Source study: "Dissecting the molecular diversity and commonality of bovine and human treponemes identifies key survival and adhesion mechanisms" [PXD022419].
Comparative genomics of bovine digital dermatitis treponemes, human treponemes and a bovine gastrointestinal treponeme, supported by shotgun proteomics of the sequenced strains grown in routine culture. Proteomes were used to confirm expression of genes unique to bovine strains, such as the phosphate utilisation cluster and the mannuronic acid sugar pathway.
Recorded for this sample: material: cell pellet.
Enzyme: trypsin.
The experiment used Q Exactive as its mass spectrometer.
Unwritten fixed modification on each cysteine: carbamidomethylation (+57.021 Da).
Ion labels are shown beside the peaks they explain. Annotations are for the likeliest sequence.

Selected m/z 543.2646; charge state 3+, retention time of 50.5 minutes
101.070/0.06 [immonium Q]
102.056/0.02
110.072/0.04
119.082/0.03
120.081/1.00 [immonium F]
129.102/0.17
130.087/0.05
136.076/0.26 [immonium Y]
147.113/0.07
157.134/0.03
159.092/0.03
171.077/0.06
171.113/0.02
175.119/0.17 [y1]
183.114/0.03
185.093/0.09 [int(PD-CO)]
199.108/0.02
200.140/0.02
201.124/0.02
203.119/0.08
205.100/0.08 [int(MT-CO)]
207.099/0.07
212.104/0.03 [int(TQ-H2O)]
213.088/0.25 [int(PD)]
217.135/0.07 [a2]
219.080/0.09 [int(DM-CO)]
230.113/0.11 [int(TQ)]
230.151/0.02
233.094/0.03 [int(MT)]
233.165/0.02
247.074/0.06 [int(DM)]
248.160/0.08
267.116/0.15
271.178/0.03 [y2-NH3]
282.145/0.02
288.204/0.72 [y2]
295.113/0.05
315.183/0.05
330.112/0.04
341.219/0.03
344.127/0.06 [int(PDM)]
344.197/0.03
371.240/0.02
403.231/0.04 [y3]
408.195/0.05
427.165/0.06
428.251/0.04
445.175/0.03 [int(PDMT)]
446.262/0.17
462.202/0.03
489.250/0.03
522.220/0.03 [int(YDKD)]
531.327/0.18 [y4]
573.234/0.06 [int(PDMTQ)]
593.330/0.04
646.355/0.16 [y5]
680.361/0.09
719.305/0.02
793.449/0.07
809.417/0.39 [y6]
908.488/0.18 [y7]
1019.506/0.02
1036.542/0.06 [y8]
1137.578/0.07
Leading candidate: FPDMTQVYDKDLR (confidence 99%)
Mods: none; Chemical formula: C72H110N18O23S; Theoretical neutral mass: 1626.7712 Da; Bonds covered: 8 of 12; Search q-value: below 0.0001; Protein: Purine nucleoside phosphorylase (HMPREF9195_00409, A0AA87TFM3); Residues: 153-165; Order taken from the database: F1-T5